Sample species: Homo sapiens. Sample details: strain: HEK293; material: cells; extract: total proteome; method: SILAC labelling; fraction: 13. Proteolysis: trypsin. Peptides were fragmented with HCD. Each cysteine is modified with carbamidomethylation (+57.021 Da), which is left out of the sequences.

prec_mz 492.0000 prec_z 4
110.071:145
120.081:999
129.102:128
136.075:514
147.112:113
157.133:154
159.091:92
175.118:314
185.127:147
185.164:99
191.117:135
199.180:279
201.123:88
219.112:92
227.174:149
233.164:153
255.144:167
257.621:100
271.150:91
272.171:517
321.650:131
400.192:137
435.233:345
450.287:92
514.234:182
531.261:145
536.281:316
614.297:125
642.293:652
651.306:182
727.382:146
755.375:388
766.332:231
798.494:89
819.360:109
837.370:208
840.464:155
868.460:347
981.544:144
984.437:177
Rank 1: RNENQLIIFADDTYPR (prob. 99%)
Theoretical neutral mass: 1963.9752 Da; Mass error: -2.2 ppm; Matched intensity: 84%; Bond coverage: 14 of 15; Protein's organism: Homo sapiens; Measured neutral mass: 1963.971 Da; Residues the ladder does not order: R1-N2
Peaks accounted for: 120.081 -> immonium F | 642.293 -> b5 | 272.171 -> y2 | 136.075 -> immonium Y | 755.375 -> b6 | 868.460 -> b7 | 435.233 -> y3 | 536.281 -> y4 | 175.118 -> y1 | 199.180 -> LI-CO internal | 766.332 -> y6 | 837.370 -> y7 | 651.306 -> y5 | 514.234 -> b4 | 984.437 -> y8 | 255.144 -> y2-NH3 | 840.464 -> a7 | 227.174 -> LI internal | 727.382 -> a6 | 981.544 -> b8 | 400.192 -> b3 | 191.117 -> FA-CO internal | 321.650 -> b5 2+ | 614.297 -> a5 | 819.360 -> y7-H2O | 257.621 -> b4 2+ | 219.112 -> FA internal | 271.150 -> b2